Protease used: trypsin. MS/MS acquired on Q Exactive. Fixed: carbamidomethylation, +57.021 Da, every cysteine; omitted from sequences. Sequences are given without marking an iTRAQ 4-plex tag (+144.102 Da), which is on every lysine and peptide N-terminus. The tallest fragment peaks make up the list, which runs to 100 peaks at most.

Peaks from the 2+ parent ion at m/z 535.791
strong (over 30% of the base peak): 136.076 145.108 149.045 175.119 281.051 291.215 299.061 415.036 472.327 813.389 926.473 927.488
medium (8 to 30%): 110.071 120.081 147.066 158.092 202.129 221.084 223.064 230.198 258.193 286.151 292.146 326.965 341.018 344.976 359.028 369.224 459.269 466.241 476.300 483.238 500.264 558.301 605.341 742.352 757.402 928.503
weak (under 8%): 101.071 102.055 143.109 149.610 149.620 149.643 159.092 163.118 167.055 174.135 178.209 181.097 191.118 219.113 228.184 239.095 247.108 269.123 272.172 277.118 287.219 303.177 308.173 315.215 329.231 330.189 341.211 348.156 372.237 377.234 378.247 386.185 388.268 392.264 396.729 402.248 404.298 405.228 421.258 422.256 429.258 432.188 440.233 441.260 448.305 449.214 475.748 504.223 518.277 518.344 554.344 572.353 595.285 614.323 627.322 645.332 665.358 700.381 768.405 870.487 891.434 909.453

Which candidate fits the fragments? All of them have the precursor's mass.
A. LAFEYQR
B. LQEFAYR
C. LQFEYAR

Answer A: LAFEYQR.

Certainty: very strong
Matched peaks:
- 101.071: imm. Q
- 102.055: imm. E
- 120.081: imm. F
- 136.076: imm. Y
- 145.108: intact tag
- 158.092: y1-NH3
- 175.119: y1
- 230.198: a1
- 258.193: b1
- 286.151: y2-NH3
- 303.177: y2
- 329.231: b2
- 348.156: internal-AFE
- 448.305: a3
- 449.214: y3-NH3
- 466.241: y3
- 476.300: b3
- 595.285: y4
- 605.341: b4
- 742.352: y5
- 768.405: b5
- 813.389: y6